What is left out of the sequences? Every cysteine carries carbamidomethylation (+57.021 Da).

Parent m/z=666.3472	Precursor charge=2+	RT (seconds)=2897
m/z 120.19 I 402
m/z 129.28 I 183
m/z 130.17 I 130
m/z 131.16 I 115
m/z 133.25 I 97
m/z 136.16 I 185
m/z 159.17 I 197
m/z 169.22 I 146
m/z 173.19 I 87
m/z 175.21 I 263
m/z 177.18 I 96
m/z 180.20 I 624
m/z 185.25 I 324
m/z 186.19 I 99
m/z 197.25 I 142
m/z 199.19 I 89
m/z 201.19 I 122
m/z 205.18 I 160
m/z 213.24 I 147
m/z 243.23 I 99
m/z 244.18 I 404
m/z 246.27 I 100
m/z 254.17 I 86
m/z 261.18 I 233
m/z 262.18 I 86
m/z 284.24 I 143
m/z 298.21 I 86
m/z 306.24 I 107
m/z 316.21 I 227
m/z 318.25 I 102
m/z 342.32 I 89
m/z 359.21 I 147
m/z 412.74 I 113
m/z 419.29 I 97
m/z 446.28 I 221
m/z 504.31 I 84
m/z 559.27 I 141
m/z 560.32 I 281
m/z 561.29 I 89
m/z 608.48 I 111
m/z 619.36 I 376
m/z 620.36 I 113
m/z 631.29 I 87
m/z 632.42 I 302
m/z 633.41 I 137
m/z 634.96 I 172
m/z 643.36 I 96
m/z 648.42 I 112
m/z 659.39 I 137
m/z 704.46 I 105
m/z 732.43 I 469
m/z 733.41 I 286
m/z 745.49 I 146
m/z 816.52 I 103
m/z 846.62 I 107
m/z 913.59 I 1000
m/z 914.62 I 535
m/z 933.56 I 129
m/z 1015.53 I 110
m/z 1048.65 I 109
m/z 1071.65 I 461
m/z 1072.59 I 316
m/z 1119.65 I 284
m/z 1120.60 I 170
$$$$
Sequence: LM[Oxidation]GTPALWSPSR (99%)
Modifications: oxidation on M2 | Precursor mass error: +7.1 ppm | Bonds covered: 9 of 11 | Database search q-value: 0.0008 | Precursor neutral mass: 1330.680 Da | Order not fixed by the main ion series: L1-M2, P10-S11
Annotation: 913.59 is y8, 914.62 is y8 M+1, 1071.65 is y10, 1072.59 is y10 M+1, 632.42 is y5, 175.21 is y1, 261.18 is b2, 446.28 is y4, 159.17 is imm. W, 359.21 is y3, 745.49 is y6, 633.41 is y5 M+1, 816.52 is y7, 318.25 is b3, 243.23 is b2-H2O, 419.29 is b4

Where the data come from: Sample species: Trypanosoma brucei. Conditions of this sample: strain: procyclic form 29-13; material: mitochondrial extract; extract: streptavidin pulldown of biotinylated proteins; genotype: RESC8-TurboID, RESC14 RNAi. Proteolysis: trypsin. Peptides were fragmented with HCD and the spectra were recorded on Orbitrap Fusion Lumos. Low-resolution MS/MS; allow 0.5 m/z on fragment masses.